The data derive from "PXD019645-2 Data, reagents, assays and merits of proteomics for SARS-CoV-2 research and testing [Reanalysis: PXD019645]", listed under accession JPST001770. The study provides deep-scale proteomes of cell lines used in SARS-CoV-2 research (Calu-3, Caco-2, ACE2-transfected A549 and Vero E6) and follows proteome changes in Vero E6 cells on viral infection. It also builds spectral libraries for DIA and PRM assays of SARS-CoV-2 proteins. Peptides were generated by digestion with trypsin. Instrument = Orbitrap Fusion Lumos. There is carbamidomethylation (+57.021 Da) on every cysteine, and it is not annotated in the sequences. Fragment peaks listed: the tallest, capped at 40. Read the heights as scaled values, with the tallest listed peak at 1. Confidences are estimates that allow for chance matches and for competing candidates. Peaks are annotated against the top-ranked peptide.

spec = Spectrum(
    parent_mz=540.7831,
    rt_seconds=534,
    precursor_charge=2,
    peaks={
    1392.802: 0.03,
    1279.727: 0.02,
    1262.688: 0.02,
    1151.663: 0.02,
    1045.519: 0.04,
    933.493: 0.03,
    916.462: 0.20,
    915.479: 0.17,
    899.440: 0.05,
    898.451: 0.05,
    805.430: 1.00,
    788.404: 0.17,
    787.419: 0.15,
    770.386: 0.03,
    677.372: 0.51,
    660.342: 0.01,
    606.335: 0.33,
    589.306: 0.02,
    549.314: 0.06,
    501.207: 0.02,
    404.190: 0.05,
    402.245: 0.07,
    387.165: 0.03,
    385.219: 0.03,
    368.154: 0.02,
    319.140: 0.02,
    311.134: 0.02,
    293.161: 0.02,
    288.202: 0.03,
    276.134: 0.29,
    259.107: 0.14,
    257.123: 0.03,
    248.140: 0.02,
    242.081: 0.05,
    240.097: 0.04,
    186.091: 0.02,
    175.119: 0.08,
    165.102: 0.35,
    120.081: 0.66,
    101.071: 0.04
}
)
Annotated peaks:
101.071: imm. Q
120.081: imm. F
175.119: y1
248.140: a2
257.123: internal QQ
259.107: b2-NH3
276.134: b2
288.202: y2
319.140: internal GFN
385.219: y3-NH3
387.165: b3-NH3
402.245: y3
404.190: b3
549.314: y4
589.306: y5-NH3
606.335: y5
660.342: y6-NH3
677.372: y6
788.404: y7-NH3
805.430: y7
916.462: y8-NH3
933.493: y8
Plausible peptides:
#1 FQQAGFNLR 99%
PTMs: none
Molecular formula: C49H73N15O13
Bond coverage: 8 of 8
Order taken from the database: none